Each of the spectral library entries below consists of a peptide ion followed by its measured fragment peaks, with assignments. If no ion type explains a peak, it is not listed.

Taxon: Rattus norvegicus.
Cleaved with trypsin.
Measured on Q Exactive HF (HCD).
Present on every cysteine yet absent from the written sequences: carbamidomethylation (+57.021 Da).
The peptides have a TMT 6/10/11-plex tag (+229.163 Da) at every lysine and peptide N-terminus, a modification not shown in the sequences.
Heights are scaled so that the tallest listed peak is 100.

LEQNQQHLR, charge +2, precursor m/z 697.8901
110.072 = 53 Imm-H
158.093 = 11 y1-NH3
175.119 = 100 y1
230.170 = 93 tag ion
288.207 = 15 y2
315.262 = 20 a1
343.256 = 39 b1
408.235 = 18 y3-NH3
472.297 = 42 b2
554.291 = 33 b7++
600.358 = 14 b3
688.891 = 14 prec-H2O++
689.380 = 91 prec-NH3++
923.488 = 30 y7
970.519 = 33 b6
1052.525 = 44 y8
1107.583 = 17 b7
1220.647 = 22 b8
Match confidence: almost certain

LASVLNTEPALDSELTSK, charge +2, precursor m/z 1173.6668
230.170 = 56 tag ion
315.260 = 16 a1
343.255 = 47 b1
376.276 = 29 y1
386.298 = 4 a2
397.209 = 4 int PALD
414.292 = 42 b2
463.309 = 28 y2
501.324 = 48 b3
564.357 = 29 y3
572.398 = 15 a4
582.382 = 14 b4-H2O
600.393 = 70 b4
677.441 = 19 y4
685.480 = 4 a5
713.477 = 67 b5
806.491 = 6 y5
827.524 = 39 b6
893.516 = 58 y6
928.567 = 29 b7
1008.544 = 18 y7
1029.616 = 8 a8
1039.598 = 13 b8-H2O
1057.611 = 82 b8
1121.623 = 11 y8
1165.160 = 73 prec-NH3++
1192.661 = 5 y9
1225.698 = 6 b10
1289.716 = 100 y10
1338.775 = 7 b11
1401.745 = 4 y11-NH3
1418.759 = 19 y11
1453.810 = 21 b12
1519.807 = 18 y12
1616.832 = 4 y13-NH3
1633.852 = 23 y13
1746.937 = 20 y14
1933.051 = 6 y16
2004.074 = 6 y17
Match confidence: almost certain

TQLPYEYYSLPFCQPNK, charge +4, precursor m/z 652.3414
101.071 = 9 Imm-Q
102.055 = 8 Imm-E
120.081 = 12 Imm-F
133.043 = 10 Imm-C(cam)
136.076 = 74 Imm-Y
217.134 = 17 int PF-CO
230.170 = 23 tag ion
233.129 = 9 int PY-CO
245.129 = 14 int PF
261.123 = 7 int PY
289.096 = 11 int CQ
294.189 = 15 y3++
376.276 = 34 y1
390.166 = 15 int PYE
405.160 = 15 int PFC
459.278 = 27 b2
490.322 = 16 y2
533.218 = 9 int PFCQ
544.367 = 8 a3
555.337 = 9 b3-NH3
560.295 = 20 y7++
572.361 = 73 b3
587.373 = 100 y3
698.406 = 12 y4-NH3
715.436 = 8 y4
804.489 = 5 a5
832.480 = 17 b5
875.453 = 8 y5
961.522 = 47 b6
1119.585 = 9 y7
1124.588 = 14 b7
1356.679 = 6 b9-H2O
Match confidence: almost certain

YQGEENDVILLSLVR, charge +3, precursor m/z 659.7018
101.072 = 24 Imm-Q
102.056 = 17 Imm-E
136.076 = 46 Imm-Y
175.119 = 40 y1
230.170 = 100 tag ion
393.236 = 20 b1
474.304 = 49 y4
521.291 = 26 b2
578.317 = 12 b3
587.391 = 60 y5
700.475 = 80 y6
707.356 = 43 b4
813.559 = 77 y7
836.402 = 28 b5
912.633 = 14 y8
1065.469 = 78 b7
1164.538 = 33 b8
Match confidence: almost certain